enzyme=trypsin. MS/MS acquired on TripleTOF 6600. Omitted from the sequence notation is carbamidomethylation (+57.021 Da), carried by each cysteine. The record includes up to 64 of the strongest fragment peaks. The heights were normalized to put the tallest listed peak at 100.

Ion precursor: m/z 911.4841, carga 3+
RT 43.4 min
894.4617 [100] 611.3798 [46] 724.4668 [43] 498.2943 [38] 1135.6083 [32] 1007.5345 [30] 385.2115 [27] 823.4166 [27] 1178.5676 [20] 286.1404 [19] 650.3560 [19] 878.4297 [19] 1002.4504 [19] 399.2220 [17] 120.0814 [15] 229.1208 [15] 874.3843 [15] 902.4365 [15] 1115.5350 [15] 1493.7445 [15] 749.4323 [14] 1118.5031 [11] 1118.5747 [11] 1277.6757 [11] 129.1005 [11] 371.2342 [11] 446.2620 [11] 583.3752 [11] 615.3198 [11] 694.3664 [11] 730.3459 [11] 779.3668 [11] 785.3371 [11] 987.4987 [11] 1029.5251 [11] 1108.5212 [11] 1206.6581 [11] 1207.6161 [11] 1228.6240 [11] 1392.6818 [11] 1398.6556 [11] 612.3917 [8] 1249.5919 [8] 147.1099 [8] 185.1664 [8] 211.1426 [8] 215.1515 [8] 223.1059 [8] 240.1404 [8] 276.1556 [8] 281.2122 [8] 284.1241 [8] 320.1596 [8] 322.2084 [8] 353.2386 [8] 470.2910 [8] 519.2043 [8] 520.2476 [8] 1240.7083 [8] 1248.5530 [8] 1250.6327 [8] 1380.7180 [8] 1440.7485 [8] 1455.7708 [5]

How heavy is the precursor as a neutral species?
The value is 2731.430 Da, the product of (m/z − 1.00728) and 3.

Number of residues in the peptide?
It has 27 residues.

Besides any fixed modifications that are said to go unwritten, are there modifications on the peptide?
No, there is none to report.

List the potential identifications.
LDGLVIIGGVTSNTDAAQLAETFAVEK 0.99

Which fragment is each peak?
{"147.1099": "y(1)", "276.1556": "y(2)", "446.2620": "y(4)", "694.3664": "y(6)", "823.4166": "y(7)", "894.4617": "y(8)", "1007.5345": "y(9)", "1135.6083": "y(10)", "1206.6581": "y(11)", "1277.6757": "y(12)", "1392.6818": "y(13)", "1493.7445": "y(14)", "229.1208": "b(2)", "286.1404": "b(3)", "399.2220": "b(4)", "498.2943": "b(5)", "611.3798": "b(6)", "724.4668": "b(7)", "1455.7708": "b(15)", "1118.5747": "y(10)-17", "320.1596": "int. TFA", "385.2115": "int. DGLV", "120.0814": "F immonium"}

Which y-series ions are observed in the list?
y1, y2, y4, y6, y7, y8, y9, y10, y11, y12, y13 and y14.

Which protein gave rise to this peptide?
Pyrophosphate--fructose 6-phosphate 1-phosphotransferase subunit alpha (PFP-ALPHA, A0A2R6R3S0), residues 181 to 207.